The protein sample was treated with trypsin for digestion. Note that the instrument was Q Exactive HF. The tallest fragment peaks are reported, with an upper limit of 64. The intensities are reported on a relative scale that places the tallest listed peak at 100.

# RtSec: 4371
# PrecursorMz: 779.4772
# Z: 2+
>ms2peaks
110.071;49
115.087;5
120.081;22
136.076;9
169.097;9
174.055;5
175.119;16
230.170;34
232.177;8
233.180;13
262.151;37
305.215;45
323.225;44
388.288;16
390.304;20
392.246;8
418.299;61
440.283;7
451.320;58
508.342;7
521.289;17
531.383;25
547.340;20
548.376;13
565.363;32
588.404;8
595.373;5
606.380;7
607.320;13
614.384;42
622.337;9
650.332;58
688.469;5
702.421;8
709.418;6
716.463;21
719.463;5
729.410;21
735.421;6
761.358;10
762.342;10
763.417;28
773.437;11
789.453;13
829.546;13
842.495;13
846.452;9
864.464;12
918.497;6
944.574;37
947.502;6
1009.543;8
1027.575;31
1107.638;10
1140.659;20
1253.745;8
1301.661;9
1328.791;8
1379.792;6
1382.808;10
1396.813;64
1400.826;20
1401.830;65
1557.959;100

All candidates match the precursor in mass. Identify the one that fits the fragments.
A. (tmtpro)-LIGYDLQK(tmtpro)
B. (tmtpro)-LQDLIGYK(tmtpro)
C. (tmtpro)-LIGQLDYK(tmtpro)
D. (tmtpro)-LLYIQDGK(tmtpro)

Option C. Series b and y, matched ions: 7 for A, 6 for B, 13 for C and 7 for D.

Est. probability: 99%
Annotated peaks: Y immonium (136.076), whole tag (305.215), a1 (390.304), b1 (418.299), y1 (451.320), b2 (531.383), b3 (588.404), y2 (614.384), a4 (688.469), b4 (716.463), y3 (729.410), b5 (829.546), y4 (842.495), b6 (944.574), y6 (1027.575), b7 (1107.638), y7 (1140.659), prec (1557.959)